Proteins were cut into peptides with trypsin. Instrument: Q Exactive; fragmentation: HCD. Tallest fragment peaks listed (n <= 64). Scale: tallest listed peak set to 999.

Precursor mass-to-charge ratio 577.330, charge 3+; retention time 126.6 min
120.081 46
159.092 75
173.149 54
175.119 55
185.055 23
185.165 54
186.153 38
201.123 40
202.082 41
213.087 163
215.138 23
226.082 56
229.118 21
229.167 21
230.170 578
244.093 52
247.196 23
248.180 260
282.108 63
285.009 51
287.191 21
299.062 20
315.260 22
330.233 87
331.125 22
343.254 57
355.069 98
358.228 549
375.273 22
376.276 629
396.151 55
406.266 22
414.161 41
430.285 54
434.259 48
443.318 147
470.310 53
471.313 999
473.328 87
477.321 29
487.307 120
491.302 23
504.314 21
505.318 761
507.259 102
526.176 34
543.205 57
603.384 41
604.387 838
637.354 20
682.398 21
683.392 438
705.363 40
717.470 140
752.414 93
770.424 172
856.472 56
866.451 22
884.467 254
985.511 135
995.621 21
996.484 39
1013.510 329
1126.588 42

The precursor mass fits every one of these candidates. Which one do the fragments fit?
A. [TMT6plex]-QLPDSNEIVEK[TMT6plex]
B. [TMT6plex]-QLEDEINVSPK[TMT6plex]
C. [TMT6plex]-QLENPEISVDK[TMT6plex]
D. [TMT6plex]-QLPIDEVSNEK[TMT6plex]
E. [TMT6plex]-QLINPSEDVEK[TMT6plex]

The answer is A.

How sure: 0.99
Ion assignments: b2+ (471.313), y3+ (604.387), y2+ (505.318), y1+ (376.276), whole tag (230.170), b1+ (358.228), b4+ (683.392), b7+ (1013.510), b6+ (884.467), b5+ (770.424), int. PD (213.087), a2+ (443.318), y4+ (717.470), a7+ (985.511), y2-H2O+ (487.307), b5-H2O+ (752.414), a1+ (330.233), int. PDSNE (543.205), a6+ (856.472), int. NE-H2O (226.082), int. NE (244.093), b8+ (1126.588), int. SN (202.082), int. PDSN (414.161), int. VE-CO (201.123), b7-NH3+ (996.484), b6-H2O+ (866.451), int. SNE (331.125), int. VE (229.118)